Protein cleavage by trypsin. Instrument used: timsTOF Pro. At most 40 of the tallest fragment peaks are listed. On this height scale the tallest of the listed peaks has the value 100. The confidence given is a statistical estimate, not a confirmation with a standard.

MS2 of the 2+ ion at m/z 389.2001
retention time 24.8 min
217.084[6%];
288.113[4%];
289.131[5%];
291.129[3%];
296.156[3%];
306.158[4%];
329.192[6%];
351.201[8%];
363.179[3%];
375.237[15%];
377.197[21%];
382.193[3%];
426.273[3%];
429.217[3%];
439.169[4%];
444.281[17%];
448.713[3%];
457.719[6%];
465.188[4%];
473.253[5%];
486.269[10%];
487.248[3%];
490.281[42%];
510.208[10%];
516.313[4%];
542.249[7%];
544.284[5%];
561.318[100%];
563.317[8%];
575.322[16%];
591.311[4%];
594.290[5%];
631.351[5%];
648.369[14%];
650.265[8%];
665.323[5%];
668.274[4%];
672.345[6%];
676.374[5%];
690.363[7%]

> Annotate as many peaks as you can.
{"y2 +MR": 306.16, "y3 +A": 377.20, "y4 +L": 490.28, "y5 +A": 561.32, "y6 +E": 690.36, "b2 +SE": 217.08, "y2-NH3": 289.13, "y4-NH3": 473.25, "y5-NH3": 544.28, "y6-H2O": 672.35}

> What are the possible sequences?
- SEALAMR (prob. 99%)

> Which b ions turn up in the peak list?
b2.

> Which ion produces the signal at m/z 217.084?
The peak at m/z 217.084 is the ion b2, which here means the first 2 residues (SE), charge 1+.